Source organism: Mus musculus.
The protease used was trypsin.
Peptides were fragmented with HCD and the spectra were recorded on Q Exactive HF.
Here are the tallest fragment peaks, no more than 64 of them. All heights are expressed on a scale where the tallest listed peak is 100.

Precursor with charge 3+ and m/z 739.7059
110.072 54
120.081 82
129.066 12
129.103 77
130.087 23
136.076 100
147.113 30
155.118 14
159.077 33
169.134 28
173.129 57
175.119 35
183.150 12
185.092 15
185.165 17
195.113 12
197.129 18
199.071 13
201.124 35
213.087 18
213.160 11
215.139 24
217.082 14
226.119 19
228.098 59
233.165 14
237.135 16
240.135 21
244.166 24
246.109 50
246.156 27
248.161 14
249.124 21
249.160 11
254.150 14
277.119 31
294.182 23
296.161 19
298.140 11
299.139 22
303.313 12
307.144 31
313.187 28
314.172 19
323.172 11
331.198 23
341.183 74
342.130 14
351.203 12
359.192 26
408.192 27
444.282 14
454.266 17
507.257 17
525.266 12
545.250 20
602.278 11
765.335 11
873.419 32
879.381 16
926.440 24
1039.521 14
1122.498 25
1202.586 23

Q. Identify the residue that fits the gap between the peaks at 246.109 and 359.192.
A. The two peaks differ by 113.083; this matches leucine or isoleucine (L/I), residue mass 113.084.

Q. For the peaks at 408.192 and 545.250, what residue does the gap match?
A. The observed gap, 137.058, agrees with the residue mass of histidine (H), 137.059.

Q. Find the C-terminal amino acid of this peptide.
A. K = lysine.

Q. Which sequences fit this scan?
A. TGSILPPVGSSVGSVNGYHTC[Carbamidomethyl]K
Posterior probability: 99%

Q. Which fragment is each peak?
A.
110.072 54 Imm-H
120.081 82 unknown
129.066 12 unknown
129.103 77 y1-18
130.087 23 y1-17
136.076 100 Imm-Y
147.113 30 y1
155.118 14 unknown
159.077 33 b2
169.134 28 unknown
173.129 57 unknown
175.119 35 unknown
183.150 12 unknown
185.092 15 unknown
185.165 17 unknown
195.113 12 unknown
197.129 18 unknown
199.071 13 unknown
201.124 35 unknown
213.087 18 unknown
213.160 11 unknown
215.139 24 unknown
217.082 14 unknown
226.119 19 unknown
228.098 59 b3-18
233.165 14 unknown
237.135 16 unknown
240.135 21 unknown
244.166 24 unknown
246.109 50 b3
246.156 27 unknown
248.161 14 unknown
249.124 21 unknown
249.160 11 unknown
254.150 14 PVG internal
277.119 31 unknown
294.182 23 PPV internal
296.161 19 unknown
298.140 11 unknown
299.139 22 unknown
303.313 12 unknown
307.144 31 y2
313.187 28 unknown
314.172 19 unknown
323.172 11 unknown
331.198 23 a4
341.183 74 b4-18
342.130 14 unknown
351.203 12 PPVG internal
359.192 26 b4
408.192 27 y3
444.282 14 unknown
454.266 17 b5-18
507.257 17 unknown
525.266 12 PPVGSS internal
545.250 20 y4
602.278 11 y11-18^2
765.335 11 y6
873.419 32 y17^2
879.381 16 y7
926.440 24 unknown
1039.521 14 unknown
1122.498 25 y10
1202.586 23 unknown

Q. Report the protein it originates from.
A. Microtubule-actin cross-linking factor 1, isoforms 1/2/3/4 (Macf1, Q9QXZ0), residues 4371 to 4392.

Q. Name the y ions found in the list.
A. y1, y2, y3, y4, y6, y7, y10 and y17.

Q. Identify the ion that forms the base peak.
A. That peak, m/z 136.076, is Imm-Y: the immonium ion of tyrosine.

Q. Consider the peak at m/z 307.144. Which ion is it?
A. Assignment for m/z 307.144: y2, i.e. the last 2 residues (CK), charge 1+.